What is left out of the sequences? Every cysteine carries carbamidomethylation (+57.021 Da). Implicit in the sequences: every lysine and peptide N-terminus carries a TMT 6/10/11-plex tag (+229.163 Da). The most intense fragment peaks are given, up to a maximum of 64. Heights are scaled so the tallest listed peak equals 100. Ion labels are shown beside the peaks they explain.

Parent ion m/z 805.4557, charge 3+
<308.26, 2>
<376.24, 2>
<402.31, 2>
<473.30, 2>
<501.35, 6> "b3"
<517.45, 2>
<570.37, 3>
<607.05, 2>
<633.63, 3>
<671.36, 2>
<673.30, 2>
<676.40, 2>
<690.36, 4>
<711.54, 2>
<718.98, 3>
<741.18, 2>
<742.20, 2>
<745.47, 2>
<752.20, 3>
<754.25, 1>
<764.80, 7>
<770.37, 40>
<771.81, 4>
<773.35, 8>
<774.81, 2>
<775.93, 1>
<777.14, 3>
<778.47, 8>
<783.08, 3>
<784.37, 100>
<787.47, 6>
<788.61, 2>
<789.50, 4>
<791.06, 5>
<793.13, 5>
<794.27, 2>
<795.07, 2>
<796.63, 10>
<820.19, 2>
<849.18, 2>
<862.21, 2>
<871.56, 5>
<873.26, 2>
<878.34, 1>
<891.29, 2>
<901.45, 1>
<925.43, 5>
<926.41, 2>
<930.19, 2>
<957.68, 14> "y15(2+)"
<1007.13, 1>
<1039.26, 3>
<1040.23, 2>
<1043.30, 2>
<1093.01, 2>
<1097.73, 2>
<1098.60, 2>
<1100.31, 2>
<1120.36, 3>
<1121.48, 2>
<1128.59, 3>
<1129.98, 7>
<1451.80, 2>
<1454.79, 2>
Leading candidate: ATVPLQSNVIEAAPDM[+15.9949]KR
Conf.: 0.90
Mods: oxidation on M16
Monoisotopic mass: 2413.3405 Da
Precursor error: +2.0 ppm
Cleavages seen: 1 of 17
From protein: DnaJ homolog subfamily C member 13 (DNAJC13, O75165)
Location: 953-970
Taxon: Homo sapiens
Measured neutral mass: 2413.345 Da
Stretches of unproven order: A1-V3, P4-R18

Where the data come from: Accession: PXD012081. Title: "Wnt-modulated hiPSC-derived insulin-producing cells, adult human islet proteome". Biological source: Homo sapiens. Sample details: run type: fraction series; material: hiPSC-derived pancreatic endocrine cells and adult pancreatic islets (mixed in TMT pool); extract: basic pH reversed-phase peptide fraction. Proteolytic enzyme: trypsin. Instrument: Orbitrap Fusion (fragmentation by CID). The fragment scans are low resolution (about ±0.5 m/z).